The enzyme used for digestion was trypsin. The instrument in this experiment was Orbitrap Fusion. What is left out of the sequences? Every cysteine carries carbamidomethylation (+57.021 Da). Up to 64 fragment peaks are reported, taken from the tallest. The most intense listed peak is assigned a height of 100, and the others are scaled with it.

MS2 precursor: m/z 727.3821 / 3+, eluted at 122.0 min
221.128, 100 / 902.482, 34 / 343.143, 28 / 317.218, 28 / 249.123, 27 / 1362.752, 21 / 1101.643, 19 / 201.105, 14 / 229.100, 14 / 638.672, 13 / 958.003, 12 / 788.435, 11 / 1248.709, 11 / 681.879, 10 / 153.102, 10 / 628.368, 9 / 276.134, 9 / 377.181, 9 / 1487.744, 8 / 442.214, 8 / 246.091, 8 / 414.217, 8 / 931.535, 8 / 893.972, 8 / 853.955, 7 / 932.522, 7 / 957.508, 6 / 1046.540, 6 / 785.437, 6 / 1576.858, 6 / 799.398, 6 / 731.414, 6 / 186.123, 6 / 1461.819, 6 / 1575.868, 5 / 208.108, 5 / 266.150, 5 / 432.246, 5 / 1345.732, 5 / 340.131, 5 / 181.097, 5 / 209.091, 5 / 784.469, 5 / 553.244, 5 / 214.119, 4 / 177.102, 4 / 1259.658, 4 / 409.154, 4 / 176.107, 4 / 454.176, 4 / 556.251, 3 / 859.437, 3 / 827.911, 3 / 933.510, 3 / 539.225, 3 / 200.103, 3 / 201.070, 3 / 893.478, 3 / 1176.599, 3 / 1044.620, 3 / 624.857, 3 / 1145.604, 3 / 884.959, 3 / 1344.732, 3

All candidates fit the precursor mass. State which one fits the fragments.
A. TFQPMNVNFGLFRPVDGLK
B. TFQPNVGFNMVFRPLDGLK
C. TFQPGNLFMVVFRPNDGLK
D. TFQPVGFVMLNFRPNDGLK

The answer is A, TFQPMNVNFGLFRPVDGLK. Totals of matched b and y ions: 19 for A, 7 for B, 6 for C and 6 for D.

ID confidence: high, 99%
Peak assignments: y3 +GLK = 317.218, y4 +D = 432.246, y6 +PV = 628.368, y7 +R = 784.469, y8 +F = 931.535, y9 +L = 1044.620, y10 +G = 1101.643, y11 +F = 1248.709, y11++ = 624.857, y12 +N = 1362.752, y12++ = 681.879, y13 +V = 1461.819, y13++ = 731.414, y14 +N = 1575.868, y14++ = 788.435, y15++ +M = 853.955, y16++ +P = 902.482, b2 +TF = 249.123, b3 +Q = 377.181, y12-H2O = 1344.732, y12-NH3 = 1345.732, y16-H2O++ = 893.478, y16-NH3++ = 893.972, y17-H2O++ = 957.508, y17-NH3++ = 958.003, a2 = 221.128, internal-NV-CO = 186.123, internal-PM-CO = 201.105, internal-NV = 214.119, internal-PM = 229.100, internal-MN = 246.091, internal-FQ = 276.134, internal-PMN = 343.143, internal-PMNV = 442.214, internal-PMNVN = 556.251